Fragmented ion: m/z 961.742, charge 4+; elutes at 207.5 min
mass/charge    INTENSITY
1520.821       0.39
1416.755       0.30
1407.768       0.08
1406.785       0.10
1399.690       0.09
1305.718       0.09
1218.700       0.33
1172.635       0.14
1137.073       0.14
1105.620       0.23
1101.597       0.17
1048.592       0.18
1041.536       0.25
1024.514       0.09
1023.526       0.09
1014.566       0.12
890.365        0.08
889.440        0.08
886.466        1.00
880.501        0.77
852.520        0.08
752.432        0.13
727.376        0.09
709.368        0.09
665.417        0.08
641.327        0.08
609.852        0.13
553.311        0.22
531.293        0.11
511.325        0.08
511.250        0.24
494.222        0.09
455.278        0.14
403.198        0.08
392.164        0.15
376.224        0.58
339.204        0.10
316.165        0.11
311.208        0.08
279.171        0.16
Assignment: LGQRPLSQPAGISTNPFM[+15.9949]TGPSSSPFASKPPTTNPFL (0.90)
Mods: oxidation on M18; Matched intensity: 77%; Protein match: Arf-GAP domain and FG repeat-containing protein 2 (AGFG2, O95081); Protein positions: 445-481; Protein's organism: Homo sapiens; Order taken from the database: L1-R4, P5-L6, S7-Q8, P9-A10, S13-T14, P16-S24, P25-F26, P30-N34, F36-L37
Assigned peaks: y2 279.171, y3 376.224, y8 886.466, y9 1014.566, y10 1101.597, y11 1172.635, y13 1416.755, b4 455.278, b6 665.417, b8 880.501, b10 1048.592, b11 1105.620, b11^2 553.311, b12 1218.700, b12^2 609.852, b14 1406.785, b15 1520.821, internal PFA 316.165, internal PAGI 339.204, internal PFM[+15.9949] 392.164, internal SPFA 403.198, internal PPTTN 511.250, internal PFASK 531.293

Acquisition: The biological material was derived from Homo sapiens. Recorded for this sample: material: cell line; strain: OVCAR5. Fragmentation mode: HCD.